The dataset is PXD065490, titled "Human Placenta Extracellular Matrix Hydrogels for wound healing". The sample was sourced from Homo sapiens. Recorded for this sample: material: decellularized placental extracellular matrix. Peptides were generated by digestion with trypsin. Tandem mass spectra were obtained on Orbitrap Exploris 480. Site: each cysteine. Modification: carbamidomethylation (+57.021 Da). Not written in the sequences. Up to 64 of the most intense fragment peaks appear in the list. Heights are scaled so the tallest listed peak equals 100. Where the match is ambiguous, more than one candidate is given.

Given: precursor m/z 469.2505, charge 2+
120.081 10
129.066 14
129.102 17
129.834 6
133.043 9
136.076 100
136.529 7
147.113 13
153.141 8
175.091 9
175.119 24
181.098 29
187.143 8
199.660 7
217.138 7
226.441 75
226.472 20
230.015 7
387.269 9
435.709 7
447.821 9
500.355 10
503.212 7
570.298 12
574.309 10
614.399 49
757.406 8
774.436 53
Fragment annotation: 175.119 y1 +R, 387.269 y3 +LV, 500.355 y4 +L, 614.399 y5 +N, 774.436 y6 +C, 757.406 y6-NH3, 133.043 imm C(cam), 136.076 imm Y
Sequences that fit:
#1 YCNLLVR (confidence 0.99)
Formula: C41H68N12O11S
Mass error: +1.4 ppm
Share of listed intensity explained: 48%
Backbone bonds with an ion: 5 of 6
Protein's organism: Homo sapiens
Precursor neutral mass: 936.486 Da
Residues the ladder does not order: L5-V6